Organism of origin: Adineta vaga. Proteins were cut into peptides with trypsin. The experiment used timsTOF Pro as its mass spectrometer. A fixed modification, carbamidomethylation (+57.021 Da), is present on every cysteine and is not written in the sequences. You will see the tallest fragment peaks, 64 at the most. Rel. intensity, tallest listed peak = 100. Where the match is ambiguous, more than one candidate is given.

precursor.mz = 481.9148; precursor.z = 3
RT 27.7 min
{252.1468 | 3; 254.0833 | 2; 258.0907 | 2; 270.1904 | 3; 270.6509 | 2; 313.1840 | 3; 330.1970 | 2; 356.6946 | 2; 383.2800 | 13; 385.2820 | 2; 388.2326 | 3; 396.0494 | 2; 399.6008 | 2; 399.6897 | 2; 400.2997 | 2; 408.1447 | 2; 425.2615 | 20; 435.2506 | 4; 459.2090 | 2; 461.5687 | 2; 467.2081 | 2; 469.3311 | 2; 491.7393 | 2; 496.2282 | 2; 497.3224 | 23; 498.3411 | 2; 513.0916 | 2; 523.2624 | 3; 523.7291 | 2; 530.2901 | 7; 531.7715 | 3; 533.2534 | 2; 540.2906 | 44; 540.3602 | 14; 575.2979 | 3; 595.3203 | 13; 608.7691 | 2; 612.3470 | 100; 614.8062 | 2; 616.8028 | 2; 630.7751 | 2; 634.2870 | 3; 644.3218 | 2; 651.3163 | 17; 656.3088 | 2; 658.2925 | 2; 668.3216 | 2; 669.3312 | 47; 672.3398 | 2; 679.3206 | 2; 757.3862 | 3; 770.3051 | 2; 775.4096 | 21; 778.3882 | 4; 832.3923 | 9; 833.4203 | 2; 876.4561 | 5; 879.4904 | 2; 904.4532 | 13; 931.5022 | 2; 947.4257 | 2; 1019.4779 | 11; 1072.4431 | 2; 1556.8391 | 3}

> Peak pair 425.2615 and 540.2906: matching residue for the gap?
They sit 115.0291 apart, and that matches aspartate (D) (residue mass 115.0269).

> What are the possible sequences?
RLLNDYEDLHR
Match confidence: near certain

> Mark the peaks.
y3	425.2615
y4	540.2906
y4++	270.6509
y5	669.3312
y6	832.3923
y7	947.4257
y10++	644.3218
b2	270.1904
b3	383.2800
b4	497.3224
b5	612.3470
b6	775.4096
b7	904.4532
b8	1019.4779
y4-NH3	523.2624
y5-H2O	651.3163
b5-NH3	595.3203
a7	876.4561